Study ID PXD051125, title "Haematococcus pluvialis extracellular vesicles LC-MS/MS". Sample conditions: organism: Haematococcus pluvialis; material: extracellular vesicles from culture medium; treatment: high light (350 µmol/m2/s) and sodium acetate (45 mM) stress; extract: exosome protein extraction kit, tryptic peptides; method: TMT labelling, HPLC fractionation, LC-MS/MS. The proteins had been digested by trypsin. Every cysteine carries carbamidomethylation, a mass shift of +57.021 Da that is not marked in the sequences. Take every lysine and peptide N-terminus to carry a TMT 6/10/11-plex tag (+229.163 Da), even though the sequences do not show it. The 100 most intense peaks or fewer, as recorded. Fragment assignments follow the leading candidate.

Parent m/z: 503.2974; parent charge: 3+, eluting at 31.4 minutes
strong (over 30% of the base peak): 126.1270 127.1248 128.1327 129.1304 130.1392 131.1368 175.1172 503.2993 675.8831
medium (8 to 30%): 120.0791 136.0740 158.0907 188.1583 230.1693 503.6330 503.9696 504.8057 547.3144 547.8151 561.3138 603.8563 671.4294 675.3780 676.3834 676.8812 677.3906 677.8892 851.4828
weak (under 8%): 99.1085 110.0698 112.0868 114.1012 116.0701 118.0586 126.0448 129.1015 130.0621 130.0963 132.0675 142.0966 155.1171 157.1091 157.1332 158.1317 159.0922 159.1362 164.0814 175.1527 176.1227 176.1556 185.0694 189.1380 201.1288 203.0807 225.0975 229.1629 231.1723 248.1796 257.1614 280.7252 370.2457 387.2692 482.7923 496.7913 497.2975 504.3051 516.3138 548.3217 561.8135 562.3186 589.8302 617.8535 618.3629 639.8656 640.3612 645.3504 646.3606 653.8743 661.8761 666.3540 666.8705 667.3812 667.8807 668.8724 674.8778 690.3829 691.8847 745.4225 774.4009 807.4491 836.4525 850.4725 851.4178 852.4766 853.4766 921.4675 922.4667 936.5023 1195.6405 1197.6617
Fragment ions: 112.0868 (immonium R-NH3), 120.0791 (immonium F), 126.1270 (reporter ion), 127.1248 (reporter ion), 128.1327 (reporter ion), 129.1304 (reporter ion), 130.1392 (reporter ion), 131.1368 (reporter ion), 157.1091 (y(1)-H2O), 158.0907 (y(1)-NH3), 159.0922 (y(1)-NH3 isotope), 175.1172 (y(1)), 176.1227 (y(1) isotope), 230.1693 (tag ion), 231.1723 (tag ion isotope), 257.1614 (y(2)-NH3), 370.2457 (y(3)-NH3), 387.2692 (y(3)), 496.7913 (b(4)++), 497.2975 (b(4)++ isotope), 503.2993 (precursor+++), 503.6330 (precursor+++ isotope), 503.9696 (precursor+++ 2nd isotope), 504.3051 (precursor+++ 3rd isotope), 516.3138 (y(4)), 561.3138 (b(5)++), 561.8135 (b(5)++ isotope), 617.8535 (b(6)++), 645.3504 (y(5)), 667.3812 (b(7)++), 667.8807 (b(7)++ isotope), 774.4009 (y(6)), 921.4675 (y(7)), 922.4667 (y(7) isotope)
Assignment: KFEEELVR, secure, 99%
Modifications: only the fixed ones
Precursor error: -7.2 ppm
Backbone bonds with an ion: 7 of 7
Source protein: NusG-like N-terminal domain-containing protein (HaLaN_30063, A0A6A0AFM9)
Position in protein: 133-140
Precursor neutral mass: 1506.870 Da
Order not fixed by the main ion series: none